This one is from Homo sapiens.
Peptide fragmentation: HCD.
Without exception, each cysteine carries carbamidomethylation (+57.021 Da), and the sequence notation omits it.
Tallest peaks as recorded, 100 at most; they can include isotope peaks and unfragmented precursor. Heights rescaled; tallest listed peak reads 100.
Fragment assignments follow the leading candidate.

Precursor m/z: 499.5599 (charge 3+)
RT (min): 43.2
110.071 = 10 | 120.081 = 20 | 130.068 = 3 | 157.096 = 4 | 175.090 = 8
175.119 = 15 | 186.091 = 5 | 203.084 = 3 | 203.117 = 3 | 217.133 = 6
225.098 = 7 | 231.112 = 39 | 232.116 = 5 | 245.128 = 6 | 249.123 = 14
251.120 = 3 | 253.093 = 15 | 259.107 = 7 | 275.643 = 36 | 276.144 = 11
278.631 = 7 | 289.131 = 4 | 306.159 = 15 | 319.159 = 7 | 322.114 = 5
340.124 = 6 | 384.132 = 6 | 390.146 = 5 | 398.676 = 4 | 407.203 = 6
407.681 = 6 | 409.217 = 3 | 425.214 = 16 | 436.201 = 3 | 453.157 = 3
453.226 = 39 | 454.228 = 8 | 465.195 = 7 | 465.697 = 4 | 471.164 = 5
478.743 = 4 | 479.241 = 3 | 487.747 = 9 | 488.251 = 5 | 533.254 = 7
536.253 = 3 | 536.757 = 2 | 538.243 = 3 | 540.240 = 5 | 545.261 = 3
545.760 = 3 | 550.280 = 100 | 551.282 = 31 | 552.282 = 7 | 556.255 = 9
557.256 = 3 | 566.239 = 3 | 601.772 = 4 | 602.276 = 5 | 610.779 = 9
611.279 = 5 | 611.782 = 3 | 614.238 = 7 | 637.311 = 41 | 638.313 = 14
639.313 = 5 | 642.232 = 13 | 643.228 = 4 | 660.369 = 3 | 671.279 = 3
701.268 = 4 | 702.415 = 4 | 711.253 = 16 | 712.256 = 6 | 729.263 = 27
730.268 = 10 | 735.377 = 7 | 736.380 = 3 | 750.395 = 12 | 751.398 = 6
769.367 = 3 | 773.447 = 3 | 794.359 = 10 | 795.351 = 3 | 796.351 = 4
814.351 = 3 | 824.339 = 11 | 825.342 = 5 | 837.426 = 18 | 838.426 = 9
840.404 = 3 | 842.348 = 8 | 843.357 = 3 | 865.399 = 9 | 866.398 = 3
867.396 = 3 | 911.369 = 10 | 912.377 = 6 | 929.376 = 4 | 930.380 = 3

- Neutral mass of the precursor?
  1495.658 Da, obtained as 3 × (m/z − 1.00728).

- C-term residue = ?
  R, that is, arginine.

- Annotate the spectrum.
  110.07: H immonium
120.08: F immonium
175.12: y1
217.13: internal PF-CO
225.10: internal HS
245.13: internal PF
249.12: a2
253.09: internal DH
259.11: b2-H2O
275.64: y4 2+
276.14: y4 2+ isotope
289.13: y2-NH3
306.16: y2
319.16: y5 2+
322.11: internal DHS-H2O
340.12: internal DHS
384.13: internal MDH
390.15: b3-H2O
425.21: internal HSIS
436.20: y3-NH3
453.23: y3
454.23: y3 isotope
465.20: b8-H2O 2+
465.70: b8-H2O 2+ isotope
471.16: internal MDHS
478.74: y8-H2O 2+
479.24: y8-H2O 2+ isotope
487.75: y8 2+
488.25: y8 2+ isotope
533.25: y4-NH3
536.25: y9-H2O 2+
536.76: y9-H2O 2+ isotope
545.26: y9 2+
545.76: y9 2+ isotope
550.28: y4
551.28: y4 isotope
552.28: y4 2nd isotope
601.77: y10-H2O 2+
602.28: y10-H2O 2+ isotope
610.78: y10 2+
611.28: y10 2+ isotope
611.78: y10 2+ 2nd isotope
637.31: y5
638.31: y5 isotope
639.31: y5 2nd isotope
642.23: b5-H2O
729.26: b6-H2O
730.27: b6-H2O isotope
750.40: y6
751.40: y6 isotope
837.43: y7
838.43: y7 isotope
842.35: b7-H2O
843.36: b7-H2O isotope
929.38: b8-H2O
930.38: b8-H2O isotope

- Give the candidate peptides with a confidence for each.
  EFMDHSISPFMR
Certainty: secure, 99%

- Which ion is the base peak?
  The annotation at m/z 550.280 is y4, which stands for the last 4 residues (PFMR), charge 1+.

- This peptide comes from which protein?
  Sulfotransferase 1A1 (SULT1A1, P50225), residues 246 to 257 (other genes whose proteins hold it: 1).

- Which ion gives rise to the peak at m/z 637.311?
  m/z 637.311 represents y5, namely the last 5 residues (SPFMR), charge 1+.